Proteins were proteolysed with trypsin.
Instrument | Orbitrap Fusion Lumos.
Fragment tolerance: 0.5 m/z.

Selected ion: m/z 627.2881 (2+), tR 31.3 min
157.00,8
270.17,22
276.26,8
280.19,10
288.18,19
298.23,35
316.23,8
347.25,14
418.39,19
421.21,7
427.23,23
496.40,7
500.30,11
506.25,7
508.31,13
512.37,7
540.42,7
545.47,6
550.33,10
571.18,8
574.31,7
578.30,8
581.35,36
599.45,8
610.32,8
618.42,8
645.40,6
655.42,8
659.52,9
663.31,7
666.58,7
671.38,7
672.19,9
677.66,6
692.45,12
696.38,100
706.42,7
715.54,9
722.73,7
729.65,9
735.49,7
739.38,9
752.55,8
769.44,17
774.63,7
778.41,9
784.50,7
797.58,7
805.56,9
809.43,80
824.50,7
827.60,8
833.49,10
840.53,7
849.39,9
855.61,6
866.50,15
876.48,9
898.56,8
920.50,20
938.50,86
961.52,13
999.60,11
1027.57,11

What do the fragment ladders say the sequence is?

The precursor's neutral mass is 1252.562 Da, given m/z 627.2881 and charge 2+.

y series, reading in from the C-terminus, initial value water plus a proton (19.018):
y2 276.26: +257.24 = a mass that would fit A + W, or C(+57.02) + P, or E + K/Q, or R + T
y3 347.25: +70.99 = A
y4 418.39: +71.14 = A
y5 581.35: +162.96 = Y
y6 696.38: +115.03 = D
y7 809.43: +113.05 = L/I
y8 938.50: +129.07 = E
MH+ - last y ion: 315.07 = a mass that would fit E + W

Result: (315.07 Da)ELDYAA(257.24 Da), incomplete where a mass is shown. Read L as L or I.

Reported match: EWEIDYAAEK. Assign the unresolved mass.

The gap of 315.07 is EW, calculated 315.122.
The gap of 257.24 is EK, calculated 257.138.
Total: 1252.561 Da calculated, 1252.562 Da from the precursor.

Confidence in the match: high, 99%
Fragment assignments: 276.26 = y(2), 288.18 = a(2), 298.23 = b(2)-H2O, 316.23 = b(2), 347.25 = y(3), 418.39 = y(4), 427.23 = b(3)-H2O, 540.42 = b(4)-H2O, 581.35 = y(5), 618.42 = prec-H2O++, 645.40 = a(5), 696.38 = y(6), 809.43 = y(7), 920.50 = y(8)-H2O, 938.50 = y(8)